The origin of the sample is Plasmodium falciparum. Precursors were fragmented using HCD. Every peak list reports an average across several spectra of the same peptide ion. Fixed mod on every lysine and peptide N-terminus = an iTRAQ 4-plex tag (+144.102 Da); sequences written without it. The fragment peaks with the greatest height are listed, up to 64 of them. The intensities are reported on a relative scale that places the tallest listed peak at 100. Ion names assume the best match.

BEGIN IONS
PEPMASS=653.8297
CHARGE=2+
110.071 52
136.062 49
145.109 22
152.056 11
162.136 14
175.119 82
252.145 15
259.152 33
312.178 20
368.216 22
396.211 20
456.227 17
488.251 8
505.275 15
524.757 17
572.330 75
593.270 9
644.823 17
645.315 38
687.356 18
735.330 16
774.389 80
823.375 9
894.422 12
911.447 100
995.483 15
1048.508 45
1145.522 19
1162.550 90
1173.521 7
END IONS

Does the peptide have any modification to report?
Negative.

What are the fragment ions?
imm H = 110.071 | whole tag = 145.109 | y1 = 175.119 | b1 = 259.152 | y2 = 312.178 | a2 = 368.216 | b2 = 396.211 | y7(2+) = 456.227 | a3 = 505.275 | y8(2+) = 524.757 | y4 = 572.330 | prec-H2O(2+) = 644.823 | prec-NH3(2+) = 645.315 | y5 = 687.356 | b5 = 735.330 | y6 = 774.389 | y7-NH3 = 894.422 | y7 = 911.447 | b7 = 995.483 | y8 = 1048.508

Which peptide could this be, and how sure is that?
#1 NHHSDFIHR: 99%

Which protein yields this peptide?
High molecular weight rhoptry protein 2 (RhopH2, C0H571), residues 1150 to 1158.

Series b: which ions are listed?
b1, b2, b5 and b7.